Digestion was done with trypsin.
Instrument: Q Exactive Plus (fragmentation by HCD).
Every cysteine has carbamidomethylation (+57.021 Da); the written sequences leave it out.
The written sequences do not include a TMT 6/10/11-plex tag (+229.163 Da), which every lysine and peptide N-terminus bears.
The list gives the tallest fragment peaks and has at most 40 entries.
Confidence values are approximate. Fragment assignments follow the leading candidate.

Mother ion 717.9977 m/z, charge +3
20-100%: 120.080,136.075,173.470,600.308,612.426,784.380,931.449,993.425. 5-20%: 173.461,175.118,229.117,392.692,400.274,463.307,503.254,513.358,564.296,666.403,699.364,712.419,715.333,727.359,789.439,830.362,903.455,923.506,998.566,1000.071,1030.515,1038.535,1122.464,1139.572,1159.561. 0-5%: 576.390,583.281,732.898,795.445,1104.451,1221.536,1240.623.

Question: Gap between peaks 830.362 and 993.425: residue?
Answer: The gap comes to 163.063. The residue that fits is tyrosine (Y), residue mass 163.063.

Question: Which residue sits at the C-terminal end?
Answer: Arginine, R.

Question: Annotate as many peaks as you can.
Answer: [(175.118, "y1"), (503.254, "y5"), (600.308, "y6"), (715.333, "y7"), (830.362, "y8"), (993.425, "y9"), (1122.464, "y10"), (1221.536, "y11"), (564.296, "b3"), (727.359, "b4"), (784.380, "b5"), (931.449, "b6"), (1030.515, "b7"), (1159.561, "b8"), (583.281, "y6-NH3"), (1104.451, "y10-H2O"), (699.364, "a4"), (903.455, "a6"), (229.117, "internal VE"), (120.080, "immonium F"), (136.075, "immonium Y")]

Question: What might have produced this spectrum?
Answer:
1) GYNYGFVEYDDPGAAER (99%)
Probably co-isolated: GLLVPTTTTDQELQHLR, 3+, precursor 717.74. Ions: b2 400.274, b3 513.358, b4 612.426, y5 666.403, y6 795.445, y7 923.506, y8 1038.535, y9 1139.572, y10 1240.623